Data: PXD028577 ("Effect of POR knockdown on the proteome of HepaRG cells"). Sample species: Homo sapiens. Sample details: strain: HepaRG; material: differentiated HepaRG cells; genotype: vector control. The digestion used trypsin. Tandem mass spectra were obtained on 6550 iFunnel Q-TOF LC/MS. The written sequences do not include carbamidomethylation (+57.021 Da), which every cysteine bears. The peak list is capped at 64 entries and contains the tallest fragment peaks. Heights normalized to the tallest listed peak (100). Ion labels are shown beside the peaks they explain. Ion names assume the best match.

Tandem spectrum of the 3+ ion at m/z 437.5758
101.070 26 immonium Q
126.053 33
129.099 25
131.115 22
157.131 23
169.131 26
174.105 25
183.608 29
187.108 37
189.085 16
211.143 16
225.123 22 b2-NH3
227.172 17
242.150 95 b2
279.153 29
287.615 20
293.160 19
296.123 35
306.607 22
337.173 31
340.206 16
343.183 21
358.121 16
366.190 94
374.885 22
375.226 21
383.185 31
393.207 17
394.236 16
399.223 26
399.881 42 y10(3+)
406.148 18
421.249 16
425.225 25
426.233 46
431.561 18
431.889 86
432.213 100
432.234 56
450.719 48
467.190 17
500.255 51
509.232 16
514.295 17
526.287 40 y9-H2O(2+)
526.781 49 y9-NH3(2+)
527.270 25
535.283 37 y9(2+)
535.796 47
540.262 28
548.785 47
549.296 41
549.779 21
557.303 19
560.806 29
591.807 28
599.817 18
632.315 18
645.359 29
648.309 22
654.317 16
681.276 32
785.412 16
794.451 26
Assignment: LQQTQSLHSLR
Probability: 60%
Close rivals: another sequence or form (confidence 40%)